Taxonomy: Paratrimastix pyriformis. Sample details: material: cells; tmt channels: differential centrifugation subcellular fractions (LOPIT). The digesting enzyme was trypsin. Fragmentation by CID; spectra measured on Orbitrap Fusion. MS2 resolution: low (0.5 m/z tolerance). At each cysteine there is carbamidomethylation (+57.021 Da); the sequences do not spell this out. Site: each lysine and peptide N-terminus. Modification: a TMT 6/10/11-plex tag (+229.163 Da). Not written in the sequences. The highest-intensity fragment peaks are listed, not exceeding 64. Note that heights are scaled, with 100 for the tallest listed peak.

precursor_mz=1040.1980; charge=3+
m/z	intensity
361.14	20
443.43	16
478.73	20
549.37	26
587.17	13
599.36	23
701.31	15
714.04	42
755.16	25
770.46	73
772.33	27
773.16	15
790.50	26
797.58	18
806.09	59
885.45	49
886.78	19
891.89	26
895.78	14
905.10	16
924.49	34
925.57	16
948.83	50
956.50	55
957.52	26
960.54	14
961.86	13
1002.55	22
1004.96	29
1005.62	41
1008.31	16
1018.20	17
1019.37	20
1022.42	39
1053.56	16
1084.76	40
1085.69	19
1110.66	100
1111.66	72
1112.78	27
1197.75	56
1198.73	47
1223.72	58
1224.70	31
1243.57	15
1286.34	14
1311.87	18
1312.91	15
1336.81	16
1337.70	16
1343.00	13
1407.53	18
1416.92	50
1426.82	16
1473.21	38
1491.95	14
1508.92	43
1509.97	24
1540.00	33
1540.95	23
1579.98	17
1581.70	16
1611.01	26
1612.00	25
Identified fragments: 361.14 is b1; 443.43 is b6++; 549.37 is y4; 701.31 is b4; 755.16 is y13++; 772.33 is b5; 773.16 is b5 isotope; 790.50 is y14++; 806.09 is b13++; 885.45 is b6; 924.49 is y7; 925.57 is y7 isotope; 948.83 is b16++; 956.50 is b7; 957.52 is b7 isotope; 961.86 is y17++; 1018.20 is y18++; 1053.56 is y8; 1084.76 is b8; 1085.69 is b8 isotope; 1110.66 is y9; 1111.66 is y9 isotope; 1197.75 is b9; 1198.73 is b9 isotope; 1223.72 is y10; 1224.70 is y10 isotope; 1311.87 is b10; 1312.91 is b10 isotope; 1336.81 is y11; 1337.70 is y11 isotope; 1343.00 is b23++; 1407.53 is b24-H2O++; 1426.82 is b11; 1473.21 is b25++; 1508.92 is y13; 1509.97 is y13 isotope; 1540.00 is b12; 1540.95 is b12 isotope; 1579.98 is y14; 1611.01 is b13; 1612.00 is b13 isotope
Sequences that fit:
- MPENALAQINDLAN[+0.9840]GILGEDM[+15.9949]INFLR	probable
Modified residues: deamidation on N14 and oxidation on M21 | Monoisotopic mass: 3117.5678 Da | Error: +1.4 ppm | Intensity explained: 69% | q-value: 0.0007 | Source protein: Nucleolar protein 56 (PAPYR_10545, A0ABQ8UBD6) | Observed mass: 3117.572 Da